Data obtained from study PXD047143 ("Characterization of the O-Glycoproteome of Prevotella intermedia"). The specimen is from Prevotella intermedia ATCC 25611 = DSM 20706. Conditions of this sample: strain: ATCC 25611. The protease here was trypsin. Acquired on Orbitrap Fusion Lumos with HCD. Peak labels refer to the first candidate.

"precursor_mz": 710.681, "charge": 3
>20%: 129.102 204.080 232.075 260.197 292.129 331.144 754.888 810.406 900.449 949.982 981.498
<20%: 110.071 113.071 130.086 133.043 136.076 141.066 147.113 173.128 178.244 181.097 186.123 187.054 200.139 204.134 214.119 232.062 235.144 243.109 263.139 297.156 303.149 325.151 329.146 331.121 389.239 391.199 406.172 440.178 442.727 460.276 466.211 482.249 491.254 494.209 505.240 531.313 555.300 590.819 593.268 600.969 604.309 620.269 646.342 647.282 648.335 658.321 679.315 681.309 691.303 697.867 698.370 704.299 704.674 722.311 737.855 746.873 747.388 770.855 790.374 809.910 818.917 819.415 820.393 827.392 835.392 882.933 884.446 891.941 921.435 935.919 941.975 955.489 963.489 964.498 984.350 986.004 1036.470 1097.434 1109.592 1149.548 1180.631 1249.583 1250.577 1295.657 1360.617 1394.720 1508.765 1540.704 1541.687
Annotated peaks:
147.113,y1 +K
260.197,y2 +I
389.239,y3 +E
460.276,y4 +A
531.313,y5 +A
646.342,y6 +D
747.388,y7 +T
884.446,y8 +H
442.727,y8(2+)
981.498,y9 +P
491.254,y9(2+)
1109.592,y10 +K
555.300,y10(2+)
1180.631,y11 +A
590.819,y11(2+)
1295.657,y12 +D
648.335,y12(2+)
1394.720,y13 +V
697.867,y13(2+)
1508.765,y14 +N
754.888,y14(2+)
818.917,y15(2+) +Q
900.449,y16(2+) +Y
949.982,y17(2+) +V
232.075,b2 +C[Carbamidomethyl]A
331.144,b3 +V
494.209,b4 +Y
935.919,b17(2+)
129.102,y1-H2O
130.086,y1-NH3
963.489,y9-H2O
482.249,y9-H2O(2+)
809.910,y15-H2O(2+)
810.406,y15-NH3(2+)
891.941,y16-NH3(2+)
133.043,a1
204.080,a2
303.149,a3
466.211,a4
704.674,precursor-H2O(3+)
186.123,int(NV-CO)
200.139,int(AK)
214.119,int(NV)
235.144,int(VY-CO)
243.109,int(QN)
263.139,int(VY)
292.129,int(YQ)
329.146,int(NVD)
391.199,int(VYQ)
406.172,int(YQN)
505.240,int(VYQN)
593.268,int(PHTDAA)
110.071,immonium H
136.076,immonium Y
698.370,y13(2+) M+1
819.415,y15(2+) M+1
964.498,y9-H2O M+1
Best match: C[Carbamidomethyl]AVYQNVDAKPHTDAAEIK
Chance of being right: 0.99
Next best: none
Theoretical neutral mass: 2129.0212 Da
Intensity explained: 80%
Bond coverage: 17 of 18
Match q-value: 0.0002
From protein: Malonyl CoA-acyl carrier protein transacylase (fabD, A0A0H5B1Y7)
Protein's organism: Prevotella intermedia
Order taken from the database: C1-A2